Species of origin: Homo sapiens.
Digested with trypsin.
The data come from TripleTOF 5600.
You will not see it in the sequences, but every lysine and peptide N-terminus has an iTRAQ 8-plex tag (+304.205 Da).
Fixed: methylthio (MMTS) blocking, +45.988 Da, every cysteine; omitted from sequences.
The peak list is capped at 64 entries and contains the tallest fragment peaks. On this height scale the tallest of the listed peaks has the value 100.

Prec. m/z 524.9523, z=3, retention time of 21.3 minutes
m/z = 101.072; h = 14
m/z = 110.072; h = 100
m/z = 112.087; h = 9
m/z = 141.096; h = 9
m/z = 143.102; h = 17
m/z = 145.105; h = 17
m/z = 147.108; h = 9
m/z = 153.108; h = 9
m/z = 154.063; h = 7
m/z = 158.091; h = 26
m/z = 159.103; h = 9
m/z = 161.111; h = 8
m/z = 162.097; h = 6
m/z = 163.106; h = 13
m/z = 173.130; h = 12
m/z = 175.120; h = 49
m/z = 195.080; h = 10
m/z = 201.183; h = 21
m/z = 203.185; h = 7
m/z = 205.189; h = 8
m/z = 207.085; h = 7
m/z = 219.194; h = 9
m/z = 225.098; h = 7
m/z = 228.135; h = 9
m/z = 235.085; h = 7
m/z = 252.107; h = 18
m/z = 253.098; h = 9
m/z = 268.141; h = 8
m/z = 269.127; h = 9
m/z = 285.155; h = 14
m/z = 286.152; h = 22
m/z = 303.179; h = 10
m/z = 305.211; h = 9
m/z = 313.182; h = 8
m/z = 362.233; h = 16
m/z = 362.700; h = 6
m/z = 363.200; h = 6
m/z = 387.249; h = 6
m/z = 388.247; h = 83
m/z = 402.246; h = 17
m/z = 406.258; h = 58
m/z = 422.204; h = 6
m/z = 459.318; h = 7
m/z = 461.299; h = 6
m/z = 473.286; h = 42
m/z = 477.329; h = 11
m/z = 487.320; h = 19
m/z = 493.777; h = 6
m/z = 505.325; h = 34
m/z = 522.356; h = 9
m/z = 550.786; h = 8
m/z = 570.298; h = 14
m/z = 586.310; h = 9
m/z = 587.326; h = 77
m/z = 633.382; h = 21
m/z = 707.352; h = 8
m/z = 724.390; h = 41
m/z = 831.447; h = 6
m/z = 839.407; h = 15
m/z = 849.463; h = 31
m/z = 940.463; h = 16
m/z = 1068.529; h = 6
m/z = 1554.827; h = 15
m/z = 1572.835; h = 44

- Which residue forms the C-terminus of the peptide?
  The residue is arginine (R).

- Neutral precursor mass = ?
  Neutral mass: 1571.835 Da; formula: (m/z − 1.00728) × 3.

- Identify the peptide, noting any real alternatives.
  TVQTDHNAVQR - 0.99

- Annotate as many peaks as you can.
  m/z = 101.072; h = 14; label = immonium Q
m/z = 110.072; h = 100; label = immonium H
m/z = 112.087; h = 9; label = immonium R-NH3
m/z = 141.096; h = 9; label = none
m/z = 143.102; h = 17; label = none
m/z = 145.105; h = 17; label = none
m/z = 147.108; h = 9; label = none
m/z = 153.108; h = 9; label = none
m/z = 154.063; h = 7; label = none
m/z = 158.091; h = 26; label = y1-NH3+
m/z = 159.103; h = 9; label = none
m/z = 161.111; h = 8; label = none
m/z = 162.097; h = 6; label = none
m/z = 163.106; h = 13; label = none
m/z = 173.130; h = 12; label = none
m/z = 175.120; h = 49; label = y1+
m/z = 195.080; h = 10; label = none
m/z = 201.183; h = 21; label = none
m/z = 203.185; h = 7; label = none
m/z = 205.189; h = 8; label = none
m/z = 207.085; h = 7; label = none
m/z = 219.194; h = 9; label = none
m/z = 225.098; h = 7; label = none
m/z = 228.135; h = 9; label = int(VQ)
m/z = 235.085; h = 7; label = none
m/z = 252.107; h = 18; label = none
m/z = 253.098; h = 9; label = none
m/z = 268.141; h = 8; label = none
m/z = 269.127; h = 9; label = none
m/z = 285.155; h = 14; label = int(NAV)
m/z = 286.152; h = 22; label = y2-NH3+
m/z = 303.179; h = 10; label = y2+
m/z = 305.211; h = 9; label = tag ion
m/z = 313.182; h = 8; label = none
m/z = 362.233; h = 16; label = none
m/z = 362.700; h = 6; label = y6++
m/z = 363.200; h = 6; label = none
m/z = 387.249; h = 6; label = none
m/z = 388.247; h = 83; label = none
m/z = 402.246; h = 17; label = y3+
m/z = 406.258; h = 58; label = b1+
m/z = 422.204; h = 6; label = none
m/z = 459.318; h = 7; label = none
m/z = 461.299; h = 6; label = none
m/z = 473.286; h = 42; label = y4+
m/z = 477.329; h = 11; label = a2+
m/z = 487.320; h = 19; label = b2-H2O+
m/z = 493.777; h = 6; label = none
m/z = 505.325; h = 34; label = b2+
m/z = 522.356; h = 9; label = none
m/z = 550.786; h = 8; label = b7++
m/z = 570.298; h = 14; label = y5-NH3+
m/z = 586.310; h = 9; label = b8++
m/z = 587.326; h = 77; label = y5+
m/z = 633.382; h = 21; label = b3+
m/z = 707.352; h = 8; label = y6-NH3+
m/z = 724.390; h = 41; label = y6+
m/z = 831.447; h = 6; label = b5-H2O+
m/z = 839.407; h = 15; label = y7+
m/z = 849.463; h = 31; label = b5+
m/z = 940.463; h = 16; label = y8+
m/z = 1068.529; h = 6; label = y9+
m/z = 1554.827; h = 15; label = none
m/z = 1572.835; h = 44; label = precursor+